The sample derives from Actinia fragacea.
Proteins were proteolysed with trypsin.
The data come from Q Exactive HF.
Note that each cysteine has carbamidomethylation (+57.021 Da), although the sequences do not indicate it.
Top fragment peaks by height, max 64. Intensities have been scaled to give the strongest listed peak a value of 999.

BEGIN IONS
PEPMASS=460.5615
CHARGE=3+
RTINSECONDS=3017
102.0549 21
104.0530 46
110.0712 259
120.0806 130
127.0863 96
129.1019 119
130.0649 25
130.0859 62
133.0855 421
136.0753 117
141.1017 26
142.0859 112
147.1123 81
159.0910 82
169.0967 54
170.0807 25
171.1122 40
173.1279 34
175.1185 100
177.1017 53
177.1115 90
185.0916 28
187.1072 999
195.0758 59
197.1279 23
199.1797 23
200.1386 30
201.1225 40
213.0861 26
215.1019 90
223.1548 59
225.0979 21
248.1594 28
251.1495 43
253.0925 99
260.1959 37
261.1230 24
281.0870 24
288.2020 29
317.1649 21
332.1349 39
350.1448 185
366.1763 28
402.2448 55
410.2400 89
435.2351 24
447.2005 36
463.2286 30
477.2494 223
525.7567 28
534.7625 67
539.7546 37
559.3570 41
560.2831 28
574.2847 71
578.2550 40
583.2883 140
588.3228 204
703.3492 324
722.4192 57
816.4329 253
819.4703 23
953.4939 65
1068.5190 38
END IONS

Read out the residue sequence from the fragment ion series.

The precursor is at m/z 460.5615, its charge is 3+, and its neutral mass is 1378.663 Da.

Reading the y ions from the C-terminus, with water plus a proton (19.018) as the start:
y1 175.1185: +156.1007 = R
y2 288.2020: +113.0835 = L/I
y3 402.2448: +114.0428 = N
y4 588.3228: +186.0780 = W
y5 703.3492: +115.0264 = D
y6 816.4329: +113.0837 = L/I
y7 953.4939: +137.0610 = H
y8 1068.5190: +115.0251 = D
From the final y ion to the whole peptide (MH+): 311.15 = unidentified residues

Result: (311.15 Da)DHLDWNLR, incomplete where a mass is shown. Each L may be isoleucine.

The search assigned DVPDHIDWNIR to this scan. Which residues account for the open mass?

311.15 Da is DVP, whose residues add up to 311.148.
Total: 1378.663 Da calculated, 1378.663 Da from the precursor.

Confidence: 99%
What each peak is: {"110.0712": "imm(H)", "159.0910": "imm(W)", "175.1185": "y1", "185.0916": "int PD-CO", "187.1072": "a2", "197.1279": "int VP", "213.0861": "int PD", "215.1019": "b2", "223.1548": "int HI-CO", "225.0979": "int DH-CO", "251.1495": "int HI", "253.0925": "int DH", "288.2020": "y2", "350.1448": "int PDH", "366.1763": "int DHI", "402.2448": "y3", "463.2286": "int PDHI", "477.2494": "y7++", "525.7567": "y8-H2O++", "534.7625": "y8++", "574.2847": "y9-H2O++", "578.2550": "int PDHID", "583.2883": "y9++", "588.3228": "y4", "703.3492": "y5", "816.4329": "y6", "953.4939": "y7", "1068.5190": "y8"}